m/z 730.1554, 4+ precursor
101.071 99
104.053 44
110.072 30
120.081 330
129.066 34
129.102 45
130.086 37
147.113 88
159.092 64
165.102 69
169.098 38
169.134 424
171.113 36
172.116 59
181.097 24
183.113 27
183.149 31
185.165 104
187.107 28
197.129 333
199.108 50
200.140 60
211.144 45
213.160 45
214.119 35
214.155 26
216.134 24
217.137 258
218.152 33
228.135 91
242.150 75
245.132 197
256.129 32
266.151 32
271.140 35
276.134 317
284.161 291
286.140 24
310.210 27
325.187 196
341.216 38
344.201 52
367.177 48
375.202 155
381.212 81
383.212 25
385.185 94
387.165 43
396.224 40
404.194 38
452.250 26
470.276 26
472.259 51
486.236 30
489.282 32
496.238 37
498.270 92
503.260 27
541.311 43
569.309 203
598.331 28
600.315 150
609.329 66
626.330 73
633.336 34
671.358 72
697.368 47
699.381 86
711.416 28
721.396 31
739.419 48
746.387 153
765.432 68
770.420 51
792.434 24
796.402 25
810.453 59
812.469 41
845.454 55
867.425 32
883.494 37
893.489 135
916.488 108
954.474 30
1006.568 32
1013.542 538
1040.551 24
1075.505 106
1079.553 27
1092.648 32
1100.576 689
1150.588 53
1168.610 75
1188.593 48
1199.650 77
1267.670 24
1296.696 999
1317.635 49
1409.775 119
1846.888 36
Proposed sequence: GALPTWLAPVQFQVIPVSPAVHLDYAK
Assignment confidence: 99%
Formula: C140H213N33O35 | Theoretical neutral mass: 2916.5902 Da | Precursor mass error: +0.8 ppm | Intensity explained: 79% | Backbone bonds with an ion: 19 of 26 | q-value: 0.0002 | Protein match: Threonine--tRNA ligase 1 (thrS, P18255) | Taxon: Bacillus subtilis | Observed mass: 2916.592 Da | Residues whose order the peaks leave open: G1-A2, P4-W6, P9-V10, Q11-Q13, V14-I15
Fragment ions: a2 101.07 | imm. H 110.07 | imm. F 120.08 | b2 129.07 | y1-H2O 129.10 | y1-NH3 130.09 | y1 147.11 | imm. W 159.09 | AP internal 169.10 | PV-CO internal 169.13 | AV internal 171.11 | PT-H2O internal 181.10 | LP-CO internal 183.15 | VI-CO internal 185.17 | VS internal 187.11 | PV internal 197.13 | PT internal 199.11 | y2-H2O 200.14 | LP internal 211.14 | VI internal 213.16 | a3 214.16 | y2 218.15 | VQ internal 228.14 | b3 242.15 | SPA internal 256.13 | PVS-H2O internal 266.15 | QF internal 276.13 | PVS internal 284.16 | VIP internal 310.21 | PVQ internal 325.19 | QVI internal 341.22 | PTW-H2O internal 367.18 | VQF internal 375.20 | y3 381.21 | PTW internal 385.19 | APVQ internal 396.22 | QFQ internal 404.19 | PVSPA internal 452.25 | TWLA internal 472.26 | y4 496.24 | y9-H2O 2+ 498.27 | VQFQ internal 503.26 | PTWLA internal 569.31 | a6 598.33 | y11 2+ 600.32 | y5 609.33 | b6 626.33 | PAVHLD internal 633.34 | PVQFQV internal 699.38 | a7 711.42 | b7-H2O 721.40 | b7 739.42 | y6 746.39 | b8-H2O 792.43 | b8 810.45 | y7 845.45 | y16-H2O 2+ 883.49 | y8 916.49 | b10 1006.57 | y9 1013.54 | y10 1100.58 | y11 1199.65 | y12 1296.70 | b13 1409.78

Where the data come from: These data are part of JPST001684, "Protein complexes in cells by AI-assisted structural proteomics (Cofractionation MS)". Species sampled: Bacillus subtilis subsp. subtilis str. 168. Digestion was done with trypsin. MS used: Q Exactive.